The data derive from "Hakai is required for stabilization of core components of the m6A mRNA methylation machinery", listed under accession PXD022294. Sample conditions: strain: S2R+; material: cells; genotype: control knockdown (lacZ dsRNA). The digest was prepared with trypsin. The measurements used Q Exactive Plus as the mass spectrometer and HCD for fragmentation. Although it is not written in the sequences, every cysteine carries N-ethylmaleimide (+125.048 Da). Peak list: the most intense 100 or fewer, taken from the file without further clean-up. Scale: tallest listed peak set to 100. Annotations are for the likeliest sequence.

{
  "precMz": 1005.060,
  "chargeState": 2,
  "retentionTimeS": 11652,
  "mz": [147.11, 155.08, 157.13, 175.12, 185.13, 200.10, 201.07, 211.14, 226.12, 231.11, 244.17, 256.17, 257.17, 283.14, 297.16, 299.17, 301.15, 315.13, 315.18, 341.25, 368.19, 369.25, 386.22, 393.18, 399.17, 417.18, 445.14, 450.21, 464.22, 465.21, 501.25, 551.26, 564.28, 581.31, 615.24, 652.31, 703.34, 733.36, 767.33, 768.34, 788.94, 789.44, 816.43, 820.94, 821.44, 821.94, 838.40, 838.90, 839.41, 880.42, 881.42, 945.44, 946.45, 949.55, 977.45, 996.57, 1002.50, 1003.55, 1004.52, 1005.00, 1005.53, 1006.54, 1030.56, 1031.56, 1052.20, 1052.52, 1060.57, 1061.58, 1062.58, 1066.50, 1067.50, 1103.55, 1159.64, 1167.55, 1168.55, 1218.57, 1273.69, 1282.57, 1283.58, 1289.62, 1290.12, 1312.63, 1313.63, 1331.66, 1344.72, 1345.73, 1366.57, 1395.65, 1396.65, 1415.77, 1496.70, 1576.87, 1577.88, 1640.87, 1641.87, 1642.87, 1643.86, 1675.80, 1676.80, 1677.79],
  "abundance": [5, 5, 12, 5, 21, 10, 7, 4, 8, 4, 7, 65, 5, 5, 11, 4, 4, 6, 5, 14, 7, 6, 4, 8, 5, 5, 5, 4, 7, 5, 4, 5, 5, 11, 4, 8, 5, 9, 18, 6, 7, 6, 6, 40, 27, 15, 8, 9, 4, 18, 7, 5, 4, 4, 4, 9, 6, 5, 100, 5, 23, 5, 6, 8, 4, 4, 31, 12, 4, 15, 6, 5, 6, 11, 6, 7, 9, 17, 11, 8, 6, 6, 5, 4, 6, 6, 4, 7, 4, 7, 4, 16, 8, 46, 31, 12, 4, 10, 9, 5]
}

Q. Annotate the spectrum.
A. 147.11 -> y1; 157.13 -> a2; 185.13 -> b2; 256.17 -> b3; 257.17 -> b3 M+1; 297.16 -> int. PQA; 341.25 -> a4; 368.19 -> int. PQAA; 369.25 -> b4; 581.31 -> int. PQAANV; 788.94 -> y16-64^2+; 789.44 -> y16-64^2+ M+1; 820.94 -> y16^2+; 821.44 -> y16^2+ M+1; 821.94 -> y16^2+ M+2; 949.55 -> b10; 996.57 -> y10-64; 1060.57 -> y10; 1061.58 -> y10 M+1; 1062.58 -> y10 M+2; 1159.64 -> y11; 1273.69 -> y12; 1344.72 -> y13; 1345.73 -> y13 M+1; 1415.77 -> y14; 1576.87 -> y16-64; 1577.88 -> y16-64 M+1; 1640.87 -> y16; 1641.87 -> y16 M+1; 1642.87 -> y16 M+2; 1643.86 -> y16 M+3

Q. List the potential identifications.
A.
#1 AIAIPQAANVGPVELSM(+15.99)LAK	very strong, 99%
Likely co-fragmented peptide: VACDTLDTWIDTTAM(+15.99)GR (2+), giving 175.12 -> y1; 399.17 -> b3; 450.21 -> y4; 551.26 -> y5; 615.24 -> b5; 652.31 -> y6; 767.33 -> y7; 880.42 -> y8; 1066.50 -> y9; 1167.55 -> y10; 1282.57 -> y11; 1395.65 -> y12; 1496.70 -> y13